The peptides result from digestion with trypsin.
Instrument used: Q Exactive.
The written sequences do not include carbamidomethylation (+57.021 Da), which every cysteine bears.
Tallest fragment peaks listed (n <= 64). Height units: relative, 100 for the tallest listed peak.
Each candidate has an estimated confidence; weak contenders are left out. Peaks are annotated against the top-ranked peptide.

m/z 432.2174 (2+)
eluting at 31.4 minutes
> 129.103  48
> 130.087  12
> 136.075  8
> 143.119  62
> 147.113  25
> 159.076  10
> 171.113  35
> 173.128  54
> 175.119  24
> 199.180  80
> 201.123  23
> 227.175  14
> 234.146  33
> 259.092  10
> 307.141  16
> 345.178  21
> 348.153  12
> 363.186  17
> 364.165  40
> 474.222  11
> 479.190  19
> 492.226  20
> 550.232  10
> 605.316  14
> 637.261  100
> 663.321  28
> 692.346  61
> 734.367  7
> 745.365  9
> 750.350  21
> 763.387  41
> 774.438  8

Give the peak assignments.
y1 +K at 147.113 | y4 +DCQ at 550.232 | y5 +S at 637.261 | y6 +L at 750.350 | b2 +IL at 227.175 | y1-18 at 129.103 | y1-17 at 130.087 | a2 at 199.180

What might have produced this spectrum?
* ILSDCQK (95%)
Probable second peptide in the scan: VASLEESK [z=2] - b2 at 171.113 | y2 at 234.146 | y3 at 363.186 | y5 at 605.316 | y6 at 692.346 | y7 at 763.387